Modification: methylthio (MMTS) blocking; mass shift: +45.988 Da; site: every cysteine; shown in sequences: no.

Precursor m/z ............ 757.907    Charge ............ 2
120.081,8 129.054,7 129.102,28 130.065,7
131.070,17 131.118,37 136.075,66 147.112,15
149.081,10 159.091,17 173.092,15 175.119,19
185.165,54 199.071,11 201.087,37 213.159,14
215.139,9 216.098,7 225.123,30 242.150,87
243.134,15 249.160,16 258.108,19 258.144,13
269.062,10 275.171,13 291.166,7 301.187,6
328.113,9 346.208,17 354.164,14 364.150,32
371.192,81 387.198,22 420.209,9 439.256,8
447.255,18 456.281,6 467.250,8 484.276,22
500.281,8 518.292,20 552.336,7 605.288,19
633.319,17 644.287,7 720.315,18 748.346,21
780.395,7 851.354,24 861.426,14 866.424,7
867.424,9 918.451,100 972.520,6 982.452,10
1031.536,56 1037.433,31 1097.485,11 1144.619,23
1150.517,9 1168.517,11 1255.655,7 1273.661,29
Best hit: LQELLGIDDATAQK
P(correct): 0.99
Modifications: none; Molecular formula: C65H111N17O24; Calculated monoisotopic mass: 1513.7988 Da; Intensity explained: 54%; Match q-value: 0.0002; From protein: Uncharacterized protein (AXG93_1712s1150, A0A176VYW6); Residues: 988-1001; Organism: Marchantia polymorpha; Neutral mass: 1513.799 Da; Stretches of unproven order: L1-Q2
Marked peaks: 147.112 -> y1, 275.171 -> y2, 346.208 -> y3, 447.255 -> y4, 518.292 -> y5, 633.319 -> y6, 748.346 -> y7, 861.426 -> y8, 918.451 -> y9, 1031.536 -> y10, 1144.619 -> y11, 1273.661 -> y12, 242.150 -> b2, 371.192 -> b3, 484.276 -> b4, 129.102 -> y1-H2O, 258.144 -> y2-NH3, 500.281 -> y5-H2O, 1255.655 -> y12-H2O, 225.123 -> b2-NH3, 354.164 -> b3-NH3, 467.250 -> b4-NH3, 456.281 -> a4, 173.092 -> int AT, 215.139 -> int EL-CO, 243.134 -> int EL, 258.108 -> int QE

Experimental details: Sample species: Marchantia polymorpha. Digestion of the proteins employed trypsin. Precursors were fragmented using HCD; instrument: Orbitrap Exploris 480.